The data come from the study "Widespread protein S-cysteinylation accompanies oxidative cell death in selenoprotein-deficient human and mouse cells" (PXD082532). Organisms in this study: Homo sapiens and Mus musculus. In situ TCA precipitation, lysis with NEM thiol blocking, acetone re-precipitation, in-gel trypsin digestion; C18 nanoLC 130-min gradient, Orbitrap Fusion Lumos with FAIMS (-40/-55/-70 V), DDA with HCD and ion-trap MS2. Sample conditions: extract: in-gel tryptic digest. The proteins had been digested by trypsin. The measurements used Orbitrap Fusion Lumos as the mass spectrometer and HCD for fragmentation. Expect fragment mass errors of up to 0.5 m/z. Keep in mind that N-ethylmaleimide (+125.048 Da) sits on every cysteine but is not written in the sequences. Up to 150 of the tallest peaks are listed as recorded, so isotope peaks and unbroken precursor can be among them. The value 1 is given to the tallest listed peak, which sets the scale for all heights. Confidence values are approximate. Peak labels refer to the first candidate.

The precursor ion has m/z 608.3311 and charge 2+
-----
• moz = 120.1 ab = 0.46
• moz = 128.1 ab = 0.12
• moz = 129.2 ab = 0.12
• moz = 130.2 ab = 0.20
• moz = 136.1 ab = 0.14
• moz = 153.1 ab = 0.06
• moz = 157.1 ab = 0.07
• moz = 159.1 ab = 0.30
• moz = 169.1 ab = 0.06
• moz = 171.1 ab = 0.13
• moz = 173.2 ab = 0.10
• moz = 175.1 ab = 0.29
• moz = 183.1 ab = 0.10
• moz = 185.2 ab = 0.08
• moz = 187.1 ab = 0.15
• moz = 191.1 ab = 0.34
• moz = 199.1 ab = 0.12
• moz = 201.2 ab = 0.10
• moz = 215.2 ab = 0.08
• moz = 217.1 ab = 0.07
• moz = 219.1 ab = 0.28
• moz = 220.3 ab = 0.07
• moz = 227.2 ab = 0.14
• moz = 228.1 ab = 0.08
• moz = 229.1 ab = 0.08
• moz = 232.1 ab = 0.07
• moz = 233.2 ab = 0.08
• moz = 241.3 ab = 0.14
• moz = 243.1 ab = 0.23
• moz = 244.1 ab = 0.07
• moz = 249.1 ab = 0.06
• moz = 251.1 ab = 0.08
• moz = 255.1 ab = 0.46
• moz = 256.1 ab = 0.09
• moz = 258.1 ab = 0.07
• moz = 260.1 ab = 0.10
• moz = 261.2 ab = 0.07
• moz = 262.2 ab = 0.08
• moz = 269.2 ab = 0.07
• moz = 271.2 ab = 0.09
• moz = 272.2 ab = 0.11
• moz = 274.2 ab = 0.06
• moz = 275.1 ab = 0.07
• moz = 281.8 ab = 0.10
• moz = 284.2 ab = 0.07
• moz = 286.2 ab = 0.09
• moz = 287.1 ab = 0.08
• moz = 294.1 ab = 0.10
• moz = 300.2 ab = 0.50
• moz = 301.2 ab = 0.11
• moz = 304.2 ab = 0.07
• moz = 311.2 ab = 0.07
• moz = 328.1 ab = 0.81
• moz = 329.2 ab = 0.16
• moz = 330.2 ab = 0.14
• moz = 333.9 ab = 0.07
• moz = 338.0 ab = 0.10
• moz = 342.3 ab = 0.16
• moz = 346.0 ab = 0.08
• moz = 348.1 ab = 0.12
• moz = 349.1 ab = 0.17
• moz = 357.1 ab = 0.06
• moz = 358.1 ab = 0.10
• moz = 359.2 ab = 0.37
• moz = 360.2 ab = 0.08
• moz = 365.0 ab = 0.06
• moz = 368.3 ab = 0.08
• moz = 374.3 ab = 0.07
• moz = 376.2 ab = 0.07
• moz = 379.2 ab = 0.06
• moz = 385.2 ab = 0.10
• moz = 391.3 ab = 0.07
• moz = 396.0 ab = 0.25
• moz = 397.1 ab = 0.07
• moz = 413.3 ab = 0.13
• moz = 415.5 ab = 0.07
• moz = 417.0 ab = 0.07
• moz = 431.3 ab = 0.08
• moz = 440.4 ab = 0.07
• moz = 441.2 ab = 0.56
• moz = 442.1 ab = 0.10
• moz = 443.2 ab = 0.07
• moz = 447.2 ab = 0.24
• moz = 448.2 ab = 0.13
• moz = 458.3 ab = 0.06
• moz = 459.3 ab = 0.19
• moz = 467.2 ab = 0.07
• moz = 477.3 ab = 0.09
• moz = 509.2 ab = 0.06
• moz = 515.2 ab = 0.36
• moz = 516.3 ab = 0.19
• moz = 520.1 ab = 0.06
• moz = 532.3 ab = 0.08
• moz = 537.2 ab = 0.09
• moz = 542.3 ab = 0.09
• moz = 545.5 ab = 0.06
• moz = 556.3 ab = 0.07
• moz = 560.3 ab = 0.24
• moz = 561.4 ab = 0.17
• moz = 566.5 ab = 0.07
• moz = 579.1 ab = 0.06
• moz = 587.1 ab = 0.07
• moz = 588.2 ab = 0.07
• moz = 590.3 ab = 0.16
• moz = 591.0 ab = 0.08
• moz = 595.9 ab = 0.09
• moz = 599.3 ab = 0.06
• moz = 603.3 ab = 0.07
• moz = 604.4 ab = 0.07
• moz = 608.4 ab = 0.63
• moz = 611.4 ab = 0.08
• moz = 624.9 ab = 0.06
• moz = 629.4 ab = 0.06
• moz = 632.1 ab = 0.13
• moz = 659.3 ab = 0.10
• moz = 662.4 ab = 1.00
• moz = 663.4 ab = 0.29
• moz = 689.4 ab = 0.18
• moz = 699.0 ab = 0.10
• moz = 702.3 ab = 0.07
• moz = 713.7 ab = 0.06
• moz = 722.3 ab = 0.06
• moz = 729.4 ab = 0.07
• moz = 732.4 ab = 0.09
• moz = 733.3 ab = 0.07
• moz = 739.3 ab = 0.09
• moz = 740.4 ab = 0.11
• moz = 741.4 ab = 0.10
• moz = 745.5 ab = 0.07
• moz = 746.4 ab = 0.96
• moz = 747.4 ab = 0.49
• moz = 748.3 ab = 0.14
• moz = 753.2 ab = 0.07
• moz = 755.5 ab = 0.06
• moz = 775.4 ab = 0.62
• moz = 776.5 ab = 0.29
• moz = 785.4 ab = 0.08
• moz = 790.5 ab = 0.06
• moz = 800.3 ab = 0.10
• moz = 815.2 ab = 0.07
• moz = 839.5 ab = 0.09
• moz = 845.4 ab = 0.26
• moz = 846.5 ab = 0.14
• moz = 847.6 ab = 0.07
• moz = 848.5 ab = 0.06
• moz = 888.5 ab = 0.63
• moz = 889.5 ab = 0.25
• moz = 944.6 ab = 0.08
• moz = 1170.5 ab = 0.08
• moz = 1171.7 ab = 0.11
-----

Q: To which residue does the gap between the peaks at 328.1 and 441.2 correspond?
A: The step is 113.1; leucine or isoleucine (L/I) has residue mass 113.1 and matches it.

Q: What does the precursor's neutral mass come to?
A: Computed: 1214.648 Da. Method: (m/z − 1.00728) × 2.

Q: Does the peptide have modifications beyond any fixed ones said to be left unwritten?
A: None.

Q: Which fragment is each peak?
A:
- y6, 662.4
- b2, 328.1
- y8, 888.5
- y7, 775.4
- b3, 441.2
- a2, 300.2
- immonium F, 120.1
- y3, 359.2
- y5, 515.2
- y7+i, 776.5
- y1, 175.1
- y6+i, 663.4
- y8+i, 889.5
- a3, 413.3
- b6-H2O, 740.4
- b3+i, 442.1
- b7-H2O, 839.5
- y3+i, 360.2
- y2, 262.2
- y1-H2O, 157.1
- y4, 458.3

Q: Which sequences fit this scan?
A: CVLIFGVPSR, 99%

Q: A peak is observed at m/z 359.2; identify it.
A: Peak m/z 359.2 -> y3: the last 3 residues (PSR), charge 1+.